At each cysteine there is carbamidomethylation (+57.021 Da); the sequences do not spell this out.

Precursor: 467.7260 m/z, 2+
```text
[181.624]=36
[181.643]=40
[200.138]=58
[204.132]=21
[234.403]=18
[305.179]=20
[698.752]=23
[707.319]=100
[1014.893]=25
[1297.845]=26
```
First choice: NLSDAETGK - moderate, 80%
Peak assignments:
ion	m/z
a2	200.138
y2	204.132
y3	305.179
y7	707.319

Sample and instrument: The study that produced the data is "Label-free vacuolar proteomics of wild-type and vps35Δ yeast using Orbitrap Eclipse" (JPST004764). The sample comes from Saccharomyces cerevisiae. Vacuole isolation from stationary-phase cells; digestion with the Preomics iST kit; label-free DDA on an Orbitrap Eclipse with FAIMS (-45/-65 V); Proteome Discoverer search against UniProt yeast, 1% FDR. Digestion enzyme: trypsin. For these measurements the instrument was Orbitrap Eclipse and fragmentation was done by HCD.